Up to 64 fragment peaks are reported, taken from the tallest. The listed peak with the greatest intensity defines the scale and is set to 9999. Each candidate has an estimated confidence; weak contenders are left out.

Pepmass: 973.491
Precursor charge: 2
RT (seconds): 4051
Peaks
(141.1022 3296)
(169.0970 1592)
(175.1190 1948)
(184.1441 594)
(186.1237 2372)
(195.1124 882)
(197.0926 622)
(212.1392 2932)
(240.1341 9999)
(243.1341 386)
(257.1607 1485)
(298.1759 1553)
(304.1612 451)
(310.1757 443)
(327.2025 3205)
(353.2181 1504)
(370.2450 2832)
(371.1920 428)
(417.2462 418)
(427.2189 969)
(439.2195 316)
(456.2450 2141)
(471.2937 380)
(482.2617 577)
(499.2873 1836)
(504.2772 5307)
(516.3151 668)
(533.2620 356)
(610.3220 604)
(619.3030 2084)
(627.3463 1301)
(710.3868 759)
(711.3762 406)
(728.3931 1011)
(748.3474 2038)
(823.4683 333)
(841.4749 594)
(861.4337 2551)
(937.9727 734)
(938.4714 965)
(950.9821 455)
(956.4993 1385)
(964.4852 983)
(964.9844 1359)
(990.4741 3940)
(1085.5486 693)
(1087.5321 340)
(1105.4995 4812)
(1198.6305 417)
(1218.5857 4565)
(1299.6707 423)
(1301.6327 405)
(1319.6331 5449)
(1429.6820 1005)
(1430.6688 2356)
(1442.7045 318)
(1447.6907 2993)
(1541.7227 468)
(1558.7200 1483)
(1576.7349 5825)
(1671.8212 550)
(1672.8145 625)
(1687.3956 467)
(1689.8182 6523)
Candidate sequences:
1) AK(cam)LEQTLDELEDSLER 70%
Observed mass: 1944.967 Da
Annotated peaks: y1 175.12; y2 304.16; y3 417.25; y4 504.28; y5 619.30; y6 748.35; y7 861.43; y8 990.47; y9 1105.50; y10 1218.59; y11 1319.63; y12 1447.69; y13 1576.73; y14 1689.82; y15^2 937.97; b2 257.16; b3 370.25; b4 499.29; b5 627.35; b6 728.39; b7 841.47; b8 956.50; b9 1085.55; b10 1198.63; b12 1442.70; y11-18 1301.63; y12-18 1429.68; y12-17 1430.67; y13-18 1558.72; y14-18 1671.82; b2-17 240.13; b3-17 353.22; b4-17 482.26; b5-17 610.32; b6-18 710.39; b7-18 823.47; a4 471.29; precursor-18^2 964.49; precursor-17^2 964.98; int. LE 243.13; int. LEQ 371.19; y15^2 M+1 938.47; y14-18 M+1 1672.81

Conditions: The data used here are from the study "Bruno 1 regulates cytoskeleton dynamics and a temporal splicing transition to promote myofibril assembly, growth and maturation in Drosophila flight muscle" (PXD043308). The sample comes from Drosophila melanogaster. Sample conditions: material: flight muscle. Cleavage enzyme: trypsin. Precursors were fragmented using HCD; instrument: Q Exactive HF.